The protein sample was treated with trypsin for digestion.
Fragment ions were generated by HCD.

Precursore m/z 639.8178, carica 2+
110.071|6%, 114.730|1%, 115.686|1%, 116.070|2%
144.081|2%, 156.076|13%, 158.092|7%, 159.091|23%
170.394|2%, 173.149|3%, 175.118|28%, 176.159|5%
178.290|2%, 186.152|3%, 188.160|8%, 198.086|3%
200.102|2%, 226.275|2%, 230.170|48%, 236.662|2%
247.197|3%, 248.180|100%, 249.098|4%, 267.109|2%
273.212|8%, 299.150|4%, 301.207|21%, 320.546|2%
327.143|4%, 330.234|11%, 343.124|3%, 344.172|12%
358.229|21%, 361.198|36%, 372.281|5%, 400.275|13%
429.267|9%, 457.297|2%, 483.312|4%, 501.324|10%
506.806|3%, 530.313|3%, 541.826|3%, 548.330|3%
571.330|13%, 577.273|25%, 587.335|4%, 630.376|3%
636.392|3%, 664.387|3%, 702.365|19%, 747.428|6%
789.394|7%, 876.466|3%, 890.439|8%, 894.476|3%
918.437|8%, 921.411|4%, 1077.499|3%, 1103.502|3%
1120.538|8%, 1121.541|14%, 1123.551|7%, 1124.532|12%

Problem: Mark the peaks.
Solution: 175.118 -> y(1); 361.198 -> y(2); 577.273 -> y(4); 921.411 -> y(8); 358.229 -> b(1); 429.267 -> b(2); 530.313 -> b(3); 587.335 -> b(4); 702.365 -> b(5); 789.394 -> b(6); 918.437 -> b(7); 158.092 -> y(1)-NH3; 344.172 -> y(2)-NH3; 330.234 -> a(1); 890.439 -> a(7); 159.091 -> imm W; 230.170 -> whole tag

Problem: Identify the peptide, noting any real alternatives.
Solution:
1) [TMT6plex]-QATGDSEWR (99%)

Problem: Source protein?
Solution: Complement component 1 Q subcomponent-binding protein, mitochondrial (C1qbp, O35658, Mus musculus), residues 208 to 216.

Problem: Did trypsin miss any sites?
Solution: Missed cleavages: none.